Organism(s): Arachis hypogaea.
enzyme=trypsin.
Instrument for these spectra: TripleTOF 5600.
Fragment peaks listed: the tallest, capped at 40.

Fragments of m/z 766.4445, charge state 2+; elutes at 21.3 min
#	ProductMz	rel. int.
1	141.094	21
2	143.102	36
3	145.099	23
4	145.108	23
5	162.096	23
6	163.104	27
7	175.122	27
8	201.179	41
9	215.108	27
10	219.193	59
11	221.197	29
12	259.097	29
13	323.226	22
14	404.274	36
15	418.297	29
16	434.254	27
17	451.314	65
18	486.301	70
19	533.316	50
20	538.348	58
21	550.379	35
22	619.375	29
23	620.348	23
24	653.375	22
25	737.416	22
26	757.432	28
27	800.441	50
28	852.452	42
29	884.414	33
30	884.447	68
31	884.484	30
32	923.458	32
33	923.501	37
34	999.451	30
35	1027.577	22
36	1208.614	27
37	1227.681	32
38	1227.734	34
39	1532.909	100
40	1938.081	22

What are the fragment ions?
451.314,y1
538.348,y2
653.375,y3
800.441,y4
1027.577,y6
619.375,b3
757.432,prec-H2O++

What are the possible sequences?
(itraq8)-SLNIFN(deam)SK(itraq8)
Match confidence: firm, 98%

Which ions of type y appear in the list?
y1, y2, y3, y4 and y6.

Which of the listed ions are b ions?
b3.

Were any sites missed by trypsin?
It has none.

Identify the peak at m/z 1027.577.
The signal at m/z 1027.577 is annotated y6: the last 6 residues (NIFNSK), charge 1+.